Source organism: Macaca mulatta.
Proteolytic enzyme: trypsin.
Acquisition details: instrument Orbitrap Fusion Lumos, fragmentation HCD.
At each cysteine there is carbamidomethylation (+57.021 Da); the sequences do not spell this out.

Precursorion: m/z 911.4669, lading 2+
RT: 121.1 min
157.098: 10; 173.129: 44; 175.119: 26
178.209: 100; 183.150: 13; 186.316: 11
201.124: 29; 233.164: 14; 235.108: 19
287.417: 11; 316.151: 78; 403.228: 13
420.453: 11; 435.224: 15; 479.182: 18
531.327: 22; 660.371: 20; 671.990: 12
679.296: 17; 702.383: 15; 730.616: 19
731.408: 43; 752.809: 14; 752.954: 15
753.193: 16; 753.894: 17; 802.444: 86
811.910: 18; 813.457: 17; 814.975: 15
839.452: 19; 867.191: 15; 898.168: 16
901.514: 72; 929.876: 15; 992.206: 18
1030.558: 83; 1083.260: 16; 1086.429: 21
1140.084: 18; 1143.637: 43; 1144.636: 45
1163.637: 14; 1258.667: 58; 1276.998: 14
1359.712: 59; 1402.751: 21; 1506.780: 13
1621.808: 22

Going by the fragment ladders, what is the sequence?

Precursor (2+) at m/z 911.4669: neutral mass 1820.919 Da.

With water plus a proton (19.018) as the starting point, the y ladder from the C-terminus reads:
y1 175.119: +156.101 = R
y3 403.228: +228.109 = possibly D + L/I, or E + V, or M + P
y4 531.327: +128.099 = K
y5 660.371: +129.044 = E
y6 731.408: +71.037 = A
y7 802.444: +71.036 = A
y8 901.514: +99.070 = V
y9 1030.558: +129.044 = E
y10 1143.637: +113.079 = L/I
y11 1258.667: +115.030 = D
y12 1359.712: +101.045 = T
y13 1506.780: +147.068 = F
y14 1621.808: +115.028 = D
From the end of the y ladder to the whole peptide (MH+): 200.12 = possibly L/I + S, or T + V

From a start of one proton (1.007), the b ions read from the N-terminal end:
b2 201.124: +200.117 = possibly L/I + S, or T + V
b3 316.151: +115.027 = D
b? 679.296: +363.145 = a gap, left open

From these steps alone: {200.117}DFTDLEVAAEK{228.109}R. Mass does not tell L from I, so L stands for either.

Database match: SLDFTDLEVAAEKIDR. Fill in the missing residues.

200.117: SL, 200.116 by calculation
228.109: ID, 228.111 by calculation
The peptide's calculated mass is 1820.916 Da.

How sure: almost certain
Ion assignments:
173.129,a2
175.119,y1
201.124,b2
316.151,b3
403.228,y3
479.182,internal DFTD
531.327,y4
660.371,y5
679.296,b6
731.408,y6
753.894,y13²⁺
802.444,y7
901.514,y8
1030.558,y9
1143.637,y10
1144.636,y10 M+1
1258.667,y11
1359.712,y12
1506.780,y13
1621.808,y14